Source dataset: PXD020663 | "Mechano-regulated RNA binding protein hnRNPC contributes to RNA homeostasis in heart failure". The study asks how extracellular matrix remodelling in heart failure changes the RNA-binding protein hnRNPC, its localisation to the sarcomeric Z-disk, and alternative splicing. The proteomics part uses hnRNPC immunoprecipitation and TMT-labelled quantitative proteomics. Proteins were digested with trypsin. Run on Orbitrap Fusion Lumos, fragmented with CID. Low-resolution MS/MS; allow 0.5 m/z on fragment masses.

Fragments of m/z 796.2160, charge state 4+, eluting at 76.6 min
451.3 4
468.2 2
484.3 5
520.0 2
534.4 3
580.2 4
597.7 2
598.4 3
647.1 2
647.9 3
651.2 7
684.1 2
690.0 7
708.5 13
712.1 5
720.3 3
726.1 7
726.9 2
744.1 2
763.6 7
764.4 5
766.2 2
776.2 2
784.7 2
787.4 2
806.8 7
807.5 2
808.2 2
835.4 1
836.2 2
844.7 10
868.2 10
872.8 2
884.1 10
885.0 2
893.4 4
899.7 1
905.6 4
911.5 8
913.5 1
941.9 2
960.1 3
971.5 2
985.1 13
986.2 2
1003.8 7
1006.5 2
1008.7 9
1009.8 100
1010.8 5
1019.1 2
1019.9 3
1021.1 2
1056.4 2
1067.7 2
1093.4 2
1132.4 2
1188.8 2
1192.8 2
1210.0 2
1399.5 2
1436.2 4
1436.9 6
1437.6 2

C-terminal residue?
K, lysine.

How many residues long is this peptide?
17 residues in total.

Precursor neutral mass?
Computed: 3180.835 Da. Method: (m/z − 1.00728) × 4.

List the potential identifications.
[TMTpro]-YSEALK[TMTpro]DAQEK[TMTpro]LELAEK[TMTpro] (confidence 0.99)

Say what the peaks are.
451.3: y1, 580.2: y2, 651.2: y3, 893.4: y5, 1006.5: y6, 884.1: y10++, 468.2: b1, 684.1: b3, 708.5: b7++, 844.7: b14+++, 868.2: b5 or b15+++

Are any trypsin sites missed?
Yes, 2; the enzyme did not cut after K6 and K11.

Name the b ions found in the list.
b1, b3, b7 and b14.

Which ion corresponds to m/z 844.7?
The peak at m/z 844.7 is b14+++: the first 14 residues (YSEALKDAQEKLEL), charge 3+.

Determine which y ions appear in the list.
y1, y2, y3, y5, y6 and y10.